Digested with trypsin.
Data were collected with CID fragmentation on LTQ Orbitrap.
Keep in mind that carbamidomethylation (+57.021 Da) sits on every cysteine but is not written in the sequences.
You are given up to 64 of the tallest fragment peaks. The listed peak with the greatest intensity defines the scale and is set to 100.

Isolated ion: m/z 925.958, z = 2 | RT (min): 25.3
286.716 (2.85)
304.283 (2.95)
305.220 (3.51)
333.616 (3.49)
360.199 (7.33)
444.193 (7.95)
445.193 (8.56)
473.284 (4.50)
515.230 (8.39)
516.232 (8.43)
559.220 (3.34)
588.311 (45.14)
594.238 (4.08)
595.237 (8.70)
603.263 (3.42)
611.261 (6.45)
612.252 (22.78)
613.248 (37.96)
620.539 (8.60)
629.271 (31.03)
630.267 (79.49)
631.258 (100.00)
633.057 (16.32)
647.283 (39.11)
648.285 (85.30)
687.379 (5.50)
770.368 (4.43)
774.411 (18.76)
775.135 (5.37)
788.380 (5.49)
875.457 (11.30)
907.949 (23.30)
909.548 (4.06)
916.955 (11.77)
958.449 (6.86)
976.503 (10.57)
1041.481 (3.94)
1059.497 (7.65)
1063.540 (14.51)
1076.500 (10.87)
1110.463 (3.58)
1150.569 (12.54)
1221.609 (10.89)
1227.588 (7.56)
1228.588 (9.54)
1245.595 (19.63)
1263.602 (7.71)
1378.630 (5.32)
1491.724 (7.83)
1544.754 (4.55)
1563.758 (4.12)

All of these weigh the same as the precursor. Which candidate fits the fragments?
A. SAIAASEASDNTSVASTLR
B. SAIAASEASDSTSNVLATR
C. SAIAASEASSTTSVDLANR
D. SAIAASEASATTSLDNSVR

(C)
Matched b and y ions: 4 for A, 4 for B, 14 for C and 4 for D.

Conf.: 99%
Explained peaks:
mz,ion
588.311,y5
1245.595,b14-H2O
774.411,y7
1063.540,y10
1150.569,y11
916.955,precursor-H2O²⁺
875.457,y8
1221.609,y12
976.503,y9
1491.724,b16
1263.602,b14
1059.497,b12-H2O
360.199,y3
958.449,b11-H2O
687.379,y6
788.380,b9
1378.630,b15
1544.754,b17-H2O
473.284,y4
770.368,b9-H2O